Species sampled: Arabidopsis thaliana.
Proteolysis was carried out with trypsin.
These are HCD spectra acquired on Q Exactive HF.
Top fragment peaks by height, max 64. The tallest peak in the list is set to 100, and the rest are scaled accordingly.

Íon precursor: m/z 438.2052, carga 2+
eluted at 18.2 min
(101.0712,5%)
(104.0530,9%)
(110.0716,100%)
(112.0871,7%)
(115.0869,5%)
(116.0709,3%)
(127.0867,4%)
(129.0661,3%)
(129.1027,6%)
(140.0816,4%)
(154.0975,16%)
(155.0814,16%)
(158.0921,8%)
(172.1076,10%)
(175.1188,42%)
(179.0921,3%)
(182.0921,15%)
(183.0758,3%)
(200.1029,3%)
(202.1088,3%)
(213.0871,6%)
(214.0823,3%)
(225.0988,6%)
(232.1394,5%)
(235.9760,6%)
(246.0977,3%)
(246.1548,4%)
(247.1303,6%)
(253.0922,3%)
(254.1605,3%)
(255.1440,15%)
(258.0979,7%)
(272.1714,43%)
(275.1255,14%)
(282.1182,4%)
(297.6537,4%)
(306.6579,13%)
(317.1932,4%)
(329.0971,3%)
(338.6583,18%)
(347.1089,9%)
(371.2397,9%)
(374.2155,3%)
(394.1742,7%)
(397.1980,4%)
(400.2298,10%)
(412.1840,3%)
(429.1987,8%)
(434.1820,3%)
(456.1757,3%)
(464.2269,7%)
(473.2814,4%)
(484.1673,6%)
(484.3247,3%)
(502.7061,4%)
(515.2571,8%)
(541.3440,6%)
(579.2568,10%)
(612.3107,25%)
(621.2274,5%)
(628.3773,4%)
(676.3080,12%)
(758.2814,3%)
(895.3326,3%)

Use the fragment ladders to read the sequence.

The precursor sits at m/z 438.2052 with charge 2+, so the neutral mass is 874.396 Da.

y ions, from the C-terminus, starting at water plus a proton (19.018):
y1 175.1188: +156.1010 = R
y2 246.1548: +71.0360 = A
y3 317.1932: +71.0384 = A
y4 464.2269: +147.0337 = M(+15.99)
y5 579.2568: +115.0299 = D
y6 676.3080: +97.0512 = P
Gap between the last y ion and the whole peptide (MH+): 199.10 = a gap that could be A + Q

From a start of one proton (1.007), the b ions read from the N-terminal end:
b2 200.1029: +199.0956 = a gap that could be A + Q
b4 412.1840: +212.0811 = a gap that could be D + P

Result: [gap 199.0956]PDM[Oxidation]AAR, incomplete where a mass is shown.

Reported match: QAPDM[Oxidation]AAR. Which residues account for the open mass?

199.0956 = QA (calculated 199.096)
Peptide mass: 874.397 Da (calculated).

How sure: confident
Fragment ions: 175.1188 (y1) | 246.1548 (y2) | 317.1932 (y3) | 464.2269 (y4) | 579.2568 (y5) | 676.3080 (y6) | 338.6583 (y6^2) | 200.1029 (b2) | 412.1840 (b4) | 158.0921 (y1-17) | 400.2298 (y4-64) | 515.2571 (y5-64) | 612.3107 (y6-64) | 306.6579 (y6-64^2) | 182.0921 (b2-18) | 183.0758 (b2-17) | 394.1742 (b4-18) | 101.0712 (a1) | 172.1076 (a2) | 429.1987 (p-18^2) | 104.0530 (Imm-M) | 112.0871 (Imm-R-17)